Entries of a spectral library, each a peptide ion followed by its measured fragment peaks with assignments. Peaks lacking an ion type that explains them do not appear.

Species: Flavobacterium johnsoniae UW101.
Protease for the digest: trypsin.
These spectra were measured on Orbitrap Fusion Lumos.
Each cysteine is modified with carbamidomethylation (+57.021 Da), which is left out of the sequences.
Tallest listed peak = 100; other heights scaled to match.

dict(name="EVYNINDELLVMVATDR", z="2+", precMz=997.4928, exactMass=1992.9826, mz_values=[158.092, 175.118, 201.122, 211.107, 229.117, 278.112, 374.168, 462.228, 472.201, 488.213, 561.297, 692.337, 791.405, 904.488, 1017.572, 1146.608, 1261.642, 1358.661, 1375.680, 1488.754], intensity_values=[9, 62, 51, 14, 37, 69, 15, 35, 17, 16, 34, 52, 49, 49, 41, 38, 37, 27, 100, 19], annotation=["y1-NH3", "y1", "a2", "b2-H2O", "b2", "int YN", "b3-H2O", "y4", "int INDE", "b4-H2O", "y5", "y6", "y7", "y8", "y9", "y10", "y11", "y12-NH3", "y12", "y13"])
Certainty: 0.99

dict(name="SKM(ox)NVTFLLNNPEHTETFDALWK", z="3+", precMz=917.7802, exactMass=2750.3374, mz_values=[159.091, 198.123, 199.107, 216.133, 221.128, 229.092, 249.122, 262.084, 299.170, 315.181, 316.164, 333.190, 361.152, 362.206, 363.168, 446.275, 512.280, 517.312, 548.282, 576.277, 624.307, 677.330, 737.352, 824.394, 873.475, 1009.498, 1088.532, 1110.541, 1247.600, 1248.608, 1473.688], intensity_values=[98, 9, 12, 51, 11, 12, 29, 25, 14, 11, 15, 100, 32, 20, 18, 19, 17, 33, 15, 18, 11, 10, 19, 8, 8, 14, 13, 28, 18, 18, 38], annotation=["Imm-W", "b2-H2O", "b2-NH3", "b2", "int TF-CO", "int NN", "int TF", "int M(ox)N", "b3-CH4SO", "y2-H2O", "y2-NH3", "y2", "int M(ox)NV", "int TFL", "b3", "y3", "b5-CH4SO", "y4", "a5", "b5", "y10++", "b6", "y12++", "b7", "b8-CH4SO", "y8", "y18++", "y9", "y10", "y10 M+1", "y12"])
Certainty: 0.99

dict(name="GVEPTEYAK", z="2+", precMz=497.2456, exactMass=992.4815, mz_values=[102.054, 129.101, 130.085, 136.075, 147.112, 157.096, 171.112, 181.096, 199.107, 200.138, 213.086, 218.149, 231.096, 258.143, 286.139, 310.139, 328.149, 354.680, 381.211, 394.159, 492.244, 510.253, 562.248, 593.289, 611.300, 690.341, 708.352, 819.383, 837.394], intensity_values=[11, 100, 5, 4, 12, 30, 3, 4, 3, 2, 2, 8, 7, 2, 4, 7, 8, 7, 15, 3, 3, 9, 4, 2, 12, 2, 54, 15, 12], annotation=["Imm-E", "a2", "y1-NH3", "Imm-Y", "y1", "b2", "int PT-CO", "int PT-H2O", "int PT", "y2-H2O", "int TE-H2O", "y2", "int TE", "a3", "b3", "int EPT-H2O", "int EPT", "y6++", "y3", "int TEY", "y4-H2O", "y4", "int PTEYA", "y5-H2O", "y5", "y6-H2O", "y6", "y7-H2O", "y7"])
Certainty: 0.99

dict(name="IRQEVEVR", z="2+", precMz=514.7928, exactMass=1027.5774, mz_values=[158.091, 175.118, 253.165, 257.160, 270.191, 274.186, 449.738, 458.250, 502.296, 505.788, 506.282, 527.291, 626.360, 631.339, 727.405, 742.370, 755.400, 759.395, 826.468, 854.468, 898.468], intensity_values=[8, 59, 18, 6, 6, 86, 8, 9, 13, 4, 11, 15, 11, 10, 23, 6, 100, 28, 9, 13, 12], annotation=["y1-NH3", "y1", "b2-NH3", "y2-NH3", "b2", "y2", "y7-NH3++", "y7++", "y4", "parent-H2O++", "parent-NH3++", "b4", "b5", "y5", "a6", "y6-NH3", "b6", "y6", "a7", "b7", "y7-NH3"])
Certainty: 0.99

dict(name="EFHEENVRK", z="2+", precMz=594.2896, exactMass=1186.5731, mz_values=[110.070, 120.080, 129.101, 147.112, 239.113, 249.097, 249.122, 257.138, 259.106, 267.107, 285.133, 286.186, 303.212, 396.164, 402.280, 414.175, 447.230, 447.724, 456.236, 499.259, 499.297, 512.234, 516.322, 521.238, 525.206, 529.769, 543.217, 585.285, 627.353, 628.344, 645.364, 654.248, 672.259, 756.395, 757.384, 768.290, 774.405, 867.356, 894.441, 911.463, 1041.469], intensity_values=[38, 4, 6, 3, 3, 3, 21, 2, 3, 9, 6, 2, 6, 27, 4, 26, 5, 7, 100, 2, 2, 8, 15, 29, 10, 17, 6, 75, 4, 3, 47, 5, 3, 7, 6, 4, 93, 2, 2, 31, 4], annotation=["Imm-H", "Imm-F", "y1-H2O", "y1", "int HE-CO", "int HE-H2O", "a2", "int FH-CO", "b2-H2O", "int HE", "int FH", "y2-NH3", "y2", "b3-H2O", "y3", "b3", "y7-H2O++", "y7-NH3++", "y7++", "int ENVR", "y4-NH3", "b8-H2O++", "y4", "b8++", "b4-H2O", "y8++", "b4", "parent-H2O++", "y5-H2O", "y5-NH3", "y5", "b5-H2O", "b5", "y6-H2O", "y6-NH3", "b6-H2O", "y6", "b7-H2O", "y7-NH3", "y7", "b8"])
Certainty: 0.99

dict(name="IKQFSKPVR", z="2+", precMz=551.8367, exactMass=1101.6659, mz_values=[175.118, 242.185, 370.243, 371.239, 422.243, 422.737, 431.248, 486.782, 495.296, 499.331, 586.365, 733.431, 843.485, 844.464, 861.489], intensity_values=[11, 16, 16, 17, 22, 20, 18, 5, 35, 7, 21, 59, 6, 13, 100], annotation=["y1", "b2", "b3", "y3", "y7-H2O++", "y7-NH3++", "y7++", "y8-NH3++", "y8++", "y4", "y5", "y6", "y7-H2O", "y7-NH3", "y7"])
Certainty: 0.99